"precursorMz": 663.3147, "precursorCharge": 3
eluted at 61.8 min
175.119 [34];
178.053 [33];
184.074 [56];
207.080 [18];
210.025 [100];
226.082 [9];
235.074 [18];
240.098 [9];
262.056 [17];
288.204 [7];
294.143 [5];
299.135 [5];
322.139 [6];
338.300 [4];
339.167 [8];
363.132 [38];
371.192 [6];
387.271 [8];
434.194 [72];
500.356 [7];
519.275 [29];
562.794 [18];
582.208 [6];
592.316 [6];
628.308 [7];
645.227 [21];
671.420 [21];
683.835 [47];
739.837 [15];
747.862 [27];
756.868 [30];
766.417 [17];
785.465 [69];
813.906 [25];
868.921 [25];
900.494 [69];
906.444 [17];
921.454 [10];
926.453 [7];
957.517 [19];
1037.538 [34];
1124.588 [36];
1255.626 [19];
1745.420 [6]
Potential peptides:
- M(+15.99)SQLEQMSHDNGNLVLR 0.99
Formula: C80H134N26O29S2; Mass error: -1.4 ppm; Intensity explained: 55%; Backbone bonds with an ion: 13 of 16; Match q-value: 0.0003; Protein's organism: Salmo salar; Precursor neutral mass: 1986.922 Da; Order taken from the database: M1-S2, E5-Q6, G12-N13
Peaks accounted for:
ion	m/z
y1 +R	175.119
y2 +L	288.204
y3 +V	387.271
y4 +L	500.356
y6 +GN	671.420
y7 +N	785.465
y8 +D	900.494
y9 +H	1037.538
y9++	519.275
y10 +S	1124.588
y10++	562.794
y11 +M	1255.626
y11++	628.308
y13++ +EQ	756.868
b2 +M(+15.99)S	235.074
b3 +Q	363.132
y12-NH3++	683.835
y13-H2O++	747.862
y15-NH3++	868.921
b3-CH4SO	299.135
a2	207.080
internal-QLE	371.192

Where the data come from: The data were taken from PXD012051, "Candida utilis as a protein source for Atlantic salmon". Taxon: Salmo salar. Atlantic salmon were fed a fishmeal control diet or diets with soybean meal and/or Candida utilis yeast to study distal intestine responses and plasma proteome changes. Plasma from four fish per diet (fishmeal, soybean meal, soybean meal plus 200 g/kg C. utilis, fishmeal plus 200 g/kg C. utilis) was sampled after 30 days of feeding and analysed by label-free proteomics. Proteins were subjected to digestion with trypsin. For these measurements the instrument was Q Exactive.